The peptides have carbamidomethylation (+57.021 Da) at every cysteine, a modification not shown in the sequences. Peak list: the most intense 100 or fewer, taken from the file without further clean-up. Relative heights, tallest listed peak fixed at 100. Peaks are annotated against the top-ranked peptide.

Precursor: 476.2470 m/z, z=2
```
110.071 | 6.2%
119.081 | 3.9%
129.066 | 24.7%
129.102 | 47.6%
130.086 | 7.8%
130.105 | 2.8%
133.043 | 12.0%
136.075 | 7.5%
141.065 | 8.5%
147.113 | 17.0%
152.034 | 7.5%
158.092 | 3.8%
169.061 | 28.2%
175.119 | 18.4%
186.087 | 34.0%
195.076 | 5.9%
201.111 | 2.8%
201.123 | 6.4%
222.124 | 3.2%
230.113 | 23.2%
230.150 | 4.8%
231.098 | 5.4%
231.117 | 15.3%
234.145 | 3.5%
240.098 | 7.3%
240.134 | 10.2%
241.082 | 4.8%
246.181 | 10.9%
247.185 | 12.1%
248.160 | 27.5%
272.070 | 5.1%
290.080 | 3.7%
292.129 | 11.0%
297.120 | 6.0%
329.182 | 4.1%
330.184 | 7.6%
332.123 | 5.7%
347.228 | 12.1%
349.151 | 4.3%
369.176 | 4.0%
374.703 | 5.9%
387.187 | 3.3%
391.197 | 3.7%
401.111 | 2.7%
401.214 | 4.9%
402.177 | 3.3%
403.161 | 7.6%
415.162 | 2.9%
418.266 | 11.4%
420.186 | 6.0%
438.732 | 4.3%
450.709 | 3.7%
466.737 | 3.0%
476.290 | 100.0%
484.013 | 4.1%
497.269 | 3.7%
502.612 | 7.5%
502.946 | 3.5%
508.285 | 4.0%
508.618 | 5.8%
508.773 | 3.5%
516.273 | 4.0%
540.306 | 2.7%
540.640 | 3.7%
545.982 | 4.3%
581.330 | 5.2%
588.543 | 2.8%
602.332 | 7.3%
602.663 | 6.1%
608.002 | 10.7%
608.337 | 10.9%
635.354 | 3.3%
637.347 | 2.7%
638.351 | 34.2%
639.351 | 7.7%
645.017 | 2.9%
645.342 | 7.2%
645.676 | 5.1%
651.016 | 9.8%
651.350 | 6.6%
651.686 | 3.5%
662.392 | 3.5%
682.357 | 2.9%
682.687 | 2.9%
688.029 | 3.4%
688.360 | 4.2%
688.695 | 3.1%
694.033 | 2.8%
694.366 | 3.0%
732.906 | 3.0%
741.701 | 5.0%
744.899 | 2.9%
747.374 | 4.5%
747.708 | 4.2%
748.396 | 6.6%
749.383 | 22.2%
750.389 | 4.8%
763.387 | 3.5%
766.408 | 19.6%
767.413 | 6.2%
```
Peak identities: y1 +K at 147.113, y2 +T at 248.160, y3 +V at 347.228, y4 +A at 418.266, y5 +Y at 581.330, y6 +G at 638.351, y7 +Q at 766.408, b2 +GQ at 186.087, y1-H2O at 129.102, y1-NH3 at 130.086, y2-H2O at 230.150, y4-NH3++ at 201.123, y7-H2O at 748.396, y7-NH3 at 749.383, y7-H2O++ at 374.703, y8-H2O++ at 438.732, b2-NH3 at 169.061, b3-NH3 at 297.120, a2 at 158.092, internal GYA at 292.129, internal QGY at 349.151, internal GYAV at 391.197, internal QGYA at 420.186, imm. Y at 136.075, y1-H2O isotope at 130.105, y6 isotope at 639.351, y7-NH3 isotope at 750.389, y7 isotope at 767.413
Possible peptides: {"GQQGYAVTK": "confident"}
Modified residues: none | Formula: C41H66N12O14 | Error: -2.8 ppm | Matched intensity: 41% | Bonds covered: 7 of 8 | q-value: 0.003 | Measured neutral mass: 950.479 Da

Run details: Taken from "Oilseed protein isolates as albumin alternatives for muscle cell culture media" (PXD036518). Sample details: organism: Glycine max; material: soybean protein isolate; extract: alkaline extraction, acid precipitation, soluble at pH 7.2, ultrafiltration 3 kDa. Digest: trypsin. How were the spectra acquired? On Orbitrap Exploris 480, using HCD.